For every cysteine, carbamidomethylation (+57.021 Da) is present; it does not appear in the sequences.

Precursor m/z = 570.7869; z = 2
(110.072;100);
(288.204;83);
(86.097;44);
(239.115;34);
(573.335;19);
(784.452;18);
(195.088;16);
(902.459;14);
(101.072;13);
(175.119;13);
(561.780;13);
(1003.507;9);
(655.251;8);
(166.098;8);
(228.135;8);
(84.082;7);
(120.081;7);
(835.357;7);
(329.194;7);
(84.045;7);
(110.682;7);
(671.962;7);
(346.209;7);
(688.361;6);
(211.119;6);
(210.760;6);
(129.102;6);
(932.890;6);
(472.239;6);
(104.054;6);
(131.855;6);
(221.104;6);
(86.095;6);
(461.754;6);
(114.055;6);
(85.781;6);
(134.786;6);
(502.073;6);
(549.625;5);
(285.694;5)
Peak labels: 175.119 (y1), 288.204 (y2), 573.335 (y5), 688.361 (y6), 902.459 (y8), 1003.507 (y9), 239.115 (b2), 221.104 (b2-H2O), 835.357 (b8-H2O), 211.119 (a2), 561.780 (precursor-H2O++), 86.097 (imm L/I), 110.072 (imm H)
Candidates, best first:
1. HTVDDGLDLR (0.99)
Theoretical neutral mass: 1139.5571 Da; Mass error: +1.9 ppm; Intensity explained: 64%; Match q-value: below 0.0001; Taxon: Dicentrarchus labrax; Measured neutral mass: 1139.559 Da; Stretches of unproven order: V3-D4, G6-D8

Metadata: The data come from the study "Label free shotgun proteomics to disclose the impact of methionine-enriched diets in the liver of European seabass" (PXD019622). The sample comes from Dicentrarchus labrax. The sample: material: liver; time: 85 days of feeding. Cleaved with trypsin. Recorded on Q Exactive.